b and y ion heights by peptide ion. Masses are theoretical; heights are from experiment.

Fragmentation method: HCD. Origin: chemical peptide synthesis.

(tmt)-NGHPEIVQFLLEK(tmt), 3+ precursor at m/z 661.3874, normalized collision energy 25
269.6504 : 10 "b3++"
309.7048 : 10 "y3++"
376.2757 : 300 "y1"
382.6981 : 390 "b5++"
439.2401 : 589 "b6++"
488.7743 : 519 "b7++"
503.8104 : 30 "y6++"
505.3183 : 669 "y2"
538.2935 : 280 "b3"
552.8036 : 989 "b8++"
618.4024 : 789 "y3"
626.3378 : 999 "b9++"
682.8798 : 519 "b10++"
722.9343 : 60 "y10++"
731.4865 : 450 "y4"
739.4219 : 160 "b11++"
764.3889 : 50 "b5"
803.9432 : 100 "b12++"
877.4730 : 70 "b6"
878.5549 : 370 "y5"
976.5413 : 110 "b7"
1006.6135 : 190 "y6"
1104.6000 : 40 "b8"
1105.6819 : 90 "y7"
1218.7659 : 20 "y8"
1251.6683 : 10 "b9"

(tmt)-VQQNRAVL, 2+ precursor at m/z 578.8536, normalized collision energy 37
231.1703 : 180 "y2"
329.2386 : 749 "b1"
428.2535 : 999 "b5++"
457.2972 : 460 "b2"
458.3085 : 130 "y4"
463.7721 : 549 "b6++"
513.3063 : 759 "b7++"
572.3515 : 120 "y5"
585.3558 : 430 "b3"
699.3987 : 230 "b4"
700.4100 : 320 "y6"
828.4686 : 589 "y7"

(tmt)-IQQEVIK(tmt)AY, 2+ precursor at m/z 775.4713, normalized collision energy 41
343.2543 : 609 "b1"
471.3128 : 460 "b2"
599.3714 : 350 "b3"
610.3762 : 460 "y3"
649.4158 : 200 "b7++"
684.9344 : 40 "b8++"
723.4603 : 290 "y4"
728.4140 : 999 "b4"
822.5287 : 170 "y5"
827.4824 : 719 "b5"
940.5665 : 330 "b6"
951.5712 : 110 "y6"
1079.6299 : 80 "y7"
1207.6884 : 110 "y8"

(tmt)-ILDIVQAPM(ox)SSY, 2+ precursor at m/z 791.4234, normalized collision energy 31
182.0812 : 40 "y1"
269.1132 : 20 "y2"
343.2543 : 60 "b1"
356.1452 : 10 "y3"
456.3383 : 40 "b2"
503.1806 : 30 "y4"
571.3653 : 380 "b3"
600.2334 : 480 "y5"
671.2705 : 80 "y6"
684.4493 : 490 "b4"
783.5178 : 579 "b5"
911.5764 : 909 "b6"
982.6135 : 999 "b7"
1226.7017 : 20 "b9"